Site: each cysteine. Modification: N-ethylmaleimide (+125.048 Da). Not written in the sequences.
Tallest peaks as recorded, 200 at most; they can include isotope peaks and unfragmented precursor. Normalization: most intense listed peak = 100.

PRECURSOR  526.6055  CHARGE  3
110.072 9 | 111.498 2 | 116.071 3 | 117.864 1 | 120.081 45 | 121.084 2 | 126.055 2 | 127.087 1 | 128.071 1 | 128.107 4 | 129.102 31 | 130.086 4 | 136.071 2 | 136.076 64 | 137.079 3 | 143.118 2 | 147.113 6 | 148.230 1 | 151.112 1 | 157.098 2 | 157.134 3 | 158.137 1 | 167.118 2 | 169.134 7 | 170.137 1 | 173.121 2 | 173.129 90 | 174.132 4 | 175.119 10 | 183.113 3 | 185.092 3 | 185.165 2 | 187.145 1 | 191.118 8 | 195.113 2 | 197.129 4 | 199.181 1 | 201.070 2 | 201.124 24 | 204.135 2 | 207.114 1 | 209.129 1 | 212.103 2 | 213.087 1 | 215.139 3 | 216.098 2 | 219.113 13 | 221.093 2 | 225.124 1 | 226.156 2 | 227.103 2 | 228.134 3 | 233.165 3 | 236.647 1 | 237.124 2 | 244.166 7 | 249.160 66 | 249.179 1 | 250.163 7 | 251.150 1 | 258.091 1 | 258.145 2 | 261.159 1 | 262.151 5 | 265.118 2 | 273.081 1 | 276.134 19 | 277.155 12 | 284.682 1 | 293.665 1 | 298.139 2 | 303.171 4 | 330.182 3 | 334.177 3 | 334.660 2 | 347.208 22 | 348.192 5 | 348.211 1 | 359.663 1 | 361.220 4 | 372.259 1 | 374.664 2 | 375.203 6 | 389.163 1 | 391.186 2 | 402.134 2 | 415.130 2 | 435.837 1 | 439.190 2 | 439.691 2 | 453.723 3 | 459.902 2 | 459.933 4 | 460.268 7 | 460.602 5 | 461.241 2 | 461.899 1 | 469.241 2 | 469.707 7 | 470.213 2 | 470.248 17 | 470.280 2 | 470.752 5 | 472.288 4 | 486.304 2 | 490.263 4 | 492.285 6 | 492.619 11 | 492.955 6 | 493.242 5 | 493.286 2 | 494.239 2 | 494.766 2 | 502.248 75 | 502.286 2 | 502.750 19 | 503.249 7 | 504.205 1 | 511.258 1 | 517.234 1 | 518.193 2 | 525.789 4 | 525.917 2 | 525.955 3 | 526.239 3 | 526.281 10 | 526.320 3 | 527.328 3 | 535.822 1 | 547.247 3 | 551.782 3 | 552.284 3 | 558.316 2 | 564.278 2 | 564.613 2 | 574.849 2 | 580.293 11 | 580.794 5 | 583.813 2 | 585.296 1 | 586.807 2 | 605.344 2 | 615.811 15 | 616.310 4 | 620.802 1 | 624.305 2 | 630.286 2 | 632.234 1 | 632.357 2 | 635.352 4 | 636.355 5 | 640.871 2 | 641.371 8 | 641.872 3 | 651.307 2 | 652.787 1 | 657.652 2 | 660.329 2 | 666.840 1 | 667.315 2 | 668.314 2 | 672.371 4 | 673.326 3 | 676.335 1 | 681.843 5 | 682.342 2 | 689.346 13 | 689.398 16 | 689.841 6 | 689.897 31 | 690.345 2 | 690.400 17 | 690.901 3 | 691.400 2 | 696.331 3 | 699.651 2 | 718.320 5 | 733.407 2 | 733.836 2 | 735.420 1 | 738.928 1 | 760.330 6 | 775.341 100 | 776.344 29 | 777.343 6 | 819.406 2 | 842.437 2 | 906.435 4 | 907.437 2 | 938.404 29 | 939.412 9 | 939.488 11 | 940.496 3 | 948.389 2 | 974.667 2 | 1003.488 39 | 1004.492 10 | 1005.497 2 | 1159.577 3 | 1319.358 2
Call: SLFAGVPSM(ox)GENKPK (near certain)
Elemental formula: C69H112N18O22S; Share of listed intensity explained: 40%; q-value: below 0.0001; Protein: Surfeit locus protein 4 homolog (Surf4, O18405); Protein positions: 141-155; Taxon: Drosophila melanogaster; Observed mass: 1576.795 Da
Interpreted peaks:
147.113: y1
244.166: y2
372.259: y3
486.304: y4
819.406: y7
453.723: y8^2
1003.488: y9
502.248: y9^2
551.782: y10^2
1159.577: y11
580.293: y11^2
615.811: y12^2
689.346: y13^2
459.902: y13^3
201.124: b2
348.192: b3
672.371: b7
906.435: b9
129.102: y1-H2O
130.086: y1-NH3
226.156: y2-H2O
842.437: y8-CH4SO
939.488: y9-CH4SO
470.248: y9-CH4SO^2
493.242: y9-H2O^2
583.813: y12-CH4SO^2
183.113: b2-H2O
330.182: b3-H2O
173.129: a2
228.134: AGV internal
276.134: FAG internal
375.203: FAGV internal
469.241: ENKP internal
518.193: PSM(ox)GE internal
632.234: PSM(ox)GEN internal
120.081: immonium F
121.084: immonium F M+1
174.132: a2 M+1
470.752: y9-CH4SO^2 M+1
502.750: y9^2 M+1
503.249: y9^2 M+2
552.284: y10^2 M+1
580.794: y11^2 M+1
616.310: y12^2 M+1
907.437: b9 M+1
940.496: y9-CH4SO M+1
1004.492: y9 M+1
1005.497: y9 M+2

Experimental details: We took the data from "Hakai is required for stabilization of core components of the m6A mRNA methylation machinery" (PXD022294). Sample: Drosophila melanogaster. Sample conditions: strain: S2R+; material: cells; genotype: control knockdown (lacZ dsRNA). The enzyme used for digestion was trypsin. The instrument in this experiment was Q Exactive Plus; ions were fragmented by HCD.